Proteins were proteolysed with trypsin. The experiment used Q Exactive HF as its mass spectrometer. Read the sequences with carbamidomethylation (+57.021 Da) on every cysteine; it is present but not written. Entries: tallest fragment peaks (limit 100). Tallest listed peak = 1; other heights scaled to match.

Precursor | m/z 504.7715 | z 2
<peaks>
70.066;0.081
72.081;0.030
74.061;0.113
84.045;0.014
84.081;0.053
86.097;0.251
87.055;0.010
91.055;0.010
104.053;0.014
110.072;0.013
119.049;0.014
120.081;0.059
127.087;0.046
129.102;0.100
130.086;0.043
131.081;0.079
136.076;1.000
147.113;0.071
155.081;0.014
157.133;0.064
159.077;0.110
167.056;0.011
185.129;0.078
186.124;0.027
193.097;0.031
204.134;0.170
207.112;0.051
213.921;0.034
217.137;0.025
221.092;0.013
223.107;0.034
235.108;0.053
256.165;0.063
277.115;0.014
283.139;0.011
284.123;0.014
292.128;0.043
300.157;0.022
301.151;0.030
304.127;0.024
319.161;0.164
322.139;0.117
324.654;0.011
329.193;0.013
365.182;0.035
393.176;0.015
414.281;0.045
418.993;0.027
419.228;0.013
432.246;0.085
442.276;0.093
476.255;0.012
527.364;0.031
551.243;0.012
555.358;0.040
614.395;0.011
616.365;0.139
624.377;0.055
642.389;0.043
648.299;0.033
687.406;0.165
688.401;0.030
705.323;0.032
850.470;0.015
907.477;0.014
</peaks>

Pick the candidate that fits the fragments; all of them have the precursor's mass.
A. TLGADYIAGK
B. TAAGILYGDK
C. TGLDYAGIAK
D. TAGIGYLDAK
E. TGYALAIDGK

Candidate E: TGYALAIDGK.

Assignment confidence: confident
Matched peaks: 147.113 y1; 204.134 y2; 319.161 y3; 432.246 y4; 616.365 y6; 687.406 y7; 850.470 y8; 159.077 b2; 322.139 b3; 393.176 b4; 129.102 y1-H2O; 130.086 y1-NH3; 186.124 y2-H2O; 301.151 y3-H2O; 304.127 b3-H2O; 74.061 a1; 131.081 a2; 157.133 internal AL-CO; 185.129 internal AL; 193.097 internal GY-CO; 207.112 internal YA-CO; 221.092 internal GY; 235.108 internal YA; 256.165 internal ALA; 292.128 internal GYA; 300.157 internal AID; 419.228 internal YALA; 84.081 imm. K-NH3; 86.097 imm. L/I; 136.076 imm. Y
Probably mixed in: RATLLSYGPADSMK/3 at m/z 503.93, with 329.193 b3; 365.182 y3; 442.276 b4; 555.358 b5; 642.389 b6; 648.299 y6; 705.323 y7